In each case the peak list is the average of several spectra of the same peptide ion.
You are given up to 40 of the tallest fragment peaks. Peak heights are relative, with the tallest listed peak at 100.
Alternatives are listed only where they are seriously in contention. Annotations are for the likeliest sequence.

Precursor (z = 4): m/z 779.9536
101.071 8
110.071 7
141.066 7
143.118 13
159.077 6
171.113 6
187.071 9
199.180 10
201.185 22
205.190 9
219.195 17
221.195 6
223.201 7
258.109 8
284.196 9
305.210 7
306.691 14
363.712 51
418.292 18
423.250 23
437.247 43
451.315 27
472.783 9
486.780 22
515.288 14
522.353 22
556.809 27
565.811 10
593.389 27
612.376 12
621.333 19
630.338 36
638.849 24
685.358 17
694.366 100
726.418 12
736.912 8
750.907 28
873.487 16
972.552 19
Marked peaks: 694.366 -> b10++, 363.712 -> b4++, 437.247 -> b5++, 630.338 -> b9++, 750.907 -> b11++, 451.315 -> y1, 593.389 -> y3, 556.809 -> b8-H2O++, 522.353 -> y2, 486.780 -> b6++, 621.333 -> b9-H2O++, 972.552 -> b6, 418.292 -> b1, 685.358 -> b10-H2O++, 873.487 -> b5, 515.288 -> b7++, 306.691 -> b3++, 143.118 -> int LG-CO, 612.376 -> b3, 726.418 -> b4, 565.811 -> b8++, 187.071 -> int GE, 284.196 -> int LLG, 101.071 -> imm(Q), 258.109 -> int EQ, 110.071 -> imm(H), 141.066 -> int GT-H2O, 305.210 -> intact tag, 171.113 -> int LG, 159.077 -> int GT
Matches:
  [+304.2054]-LGHNFVGTEQILLGLIGEGTGIAAK[+304.2054] [almost certain]
Modified residues: an iTRAQ 8-plex tag on the N-terminus and an iTRAQ 8-plex tag on K25
Molecular formula: C127[13C]14H234N36[15N]2O40
Calculated monoisotopic mass: 3115.7855 Da
Explained intensity: 82%

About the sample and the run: Sample organism: Arabidopsis thaliana. Which fragmentation method? HCD.